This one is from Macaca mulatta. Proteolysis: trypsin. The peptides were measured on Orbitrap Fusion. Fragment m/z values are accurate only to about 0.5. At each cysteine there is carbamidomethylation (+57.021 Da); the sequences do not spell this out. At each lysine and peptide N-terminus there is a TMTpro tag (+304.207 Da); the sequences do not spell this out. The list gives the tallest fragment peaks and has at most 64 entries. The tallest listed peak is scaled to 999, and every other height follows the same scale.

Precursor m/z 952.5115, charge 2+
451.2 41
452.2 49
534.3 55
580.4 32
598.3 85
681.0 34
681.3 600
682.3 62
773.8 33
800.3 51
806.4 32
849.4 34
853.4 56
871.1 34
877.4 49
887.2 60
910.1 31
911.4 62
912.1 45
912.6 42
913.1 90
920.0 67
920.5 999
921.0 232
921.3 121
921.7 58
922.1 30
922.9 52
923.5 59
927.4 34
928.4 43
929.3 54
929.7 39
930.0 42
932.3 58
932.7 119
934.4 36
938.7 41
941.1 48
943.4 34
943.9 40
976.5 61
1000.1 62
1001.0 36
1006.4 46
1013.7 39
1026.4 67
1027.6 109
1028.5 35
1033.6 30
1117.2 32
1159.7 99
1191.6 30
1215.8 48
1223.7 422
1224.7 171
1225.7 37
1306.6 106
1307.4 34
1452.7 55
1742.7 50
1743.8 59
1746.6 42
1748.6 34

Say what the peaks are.
451.2 -> y1 +K, 598.3 -> y2 +M[Oxidation], 800.3 -> y4 +SD, 928.4 -> y5 +Q, 1027.6 -> y6 +V, 1223.7 -> y8 +PV, 1452.7 -> y10 +ND, 452.2 -> b1 +F, 681.3 -> b3 +ND, 877.4 -> b5 +PV, 976.5 -> b6 +V, 1191.6 -> b8 +QS, 1306.6 -> b9 +D, 580.4 -> y2-H2O, 911.4 -> y5-NH3, 849.4 -> a5, 943.4 -> prec-H2O 2+, 682.3 -> b3 iso1, 1028.5 -> y6 iso1, 1224.7 -> y8 iso1

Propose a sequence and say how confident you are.
FNDPVVQSDM[Oxidation]K
Assignment confidence: confident, 99%
Alternatives: none

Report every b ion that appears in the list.
b1, b3, b5, b6, b8 and b9.

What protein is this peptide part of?
Heat shock 70 kDa protein 1-like (HSPA1L, F7CZ86), residues 80 to 90 (not unique: other genes encoding it, 2).

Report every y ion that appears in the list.
y1, y2, y4, y5, y6, y8 and y10.